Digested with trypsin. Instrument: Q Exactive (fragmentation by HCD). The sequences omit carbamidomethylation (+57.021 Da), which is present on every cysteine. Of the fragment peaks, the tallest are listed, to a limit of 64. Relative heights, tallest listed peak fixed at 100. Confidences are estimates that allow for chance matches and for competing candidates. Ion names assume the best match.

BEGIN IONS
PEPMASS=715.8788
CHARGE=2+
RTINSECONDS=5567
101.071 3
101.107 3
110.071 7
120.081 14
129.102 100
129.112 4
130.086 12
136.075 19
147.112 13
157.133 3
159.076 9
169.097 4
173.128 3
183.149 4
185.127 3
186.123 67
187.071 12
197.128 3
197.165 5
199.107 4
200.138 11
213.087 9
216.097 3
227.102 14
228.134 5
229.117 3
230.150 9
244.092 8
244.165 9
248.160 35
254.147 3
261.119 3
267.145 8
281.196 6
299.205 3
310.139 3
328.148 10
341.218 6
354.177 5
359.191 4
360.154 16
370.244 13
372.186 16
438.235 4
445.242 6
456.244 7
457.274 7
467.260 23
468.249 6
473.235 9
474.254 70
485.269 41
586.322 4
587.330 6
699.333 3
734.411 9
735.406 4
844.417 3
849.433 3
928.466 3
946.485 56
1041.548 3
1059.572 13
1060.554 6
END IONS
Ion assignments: {"101.107": "Imm-K", "120.081": "Imm-F", "129.102": "y1-H2O", "130.086": "y1-NH3", "147.112": "y1", "159.076": "a2", "186.123": "internal GK", "187.071": "b2", "199.107": "internal PE-CO", "213.087": "internal PD", "216.097": "a3", "227.102": "internal PE", "230.150": "y2-H2O", "244.092": "b3", "248.160": "y2", "299.205": "internal GKL", "310.139": "internal PET-H2O", "328.148": "internal PET", "354.177": "b4-H2O", "359.191": "y3-H2O", "360.154": "internal PDF", "370.244": "internal AGKL", "372.186": "b4", "456.244": "y4-H2O", "457.274": "a5", "467.260": "b5-H2O", "473.235": "internal LPDF", "474.254": "y4", "485.269": "b5", "699.333": "internal PDFLPE", "734.411": "y6", "844.417": "b8", "849.433": "y7", "928.466": "y8-H2O", "946.485": "y8", "1041.548": "y9-H2O", "1059.572": "y9"}
Best match: DAGKLPDFLPETK (very strong)
Molecular formula: C65H103N15O21
Theoretical neutral mass: 1429.7453 Da
Share of listed intensity explained: 81%
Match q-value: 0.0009
Protein: Malate synthase (DASC09_033180, A0AAV5QMI8)
Position in protein: 63-75
Observed mass: 1429.743 Da
Residues whose order the peaks leave open: D1-A2, P10-E11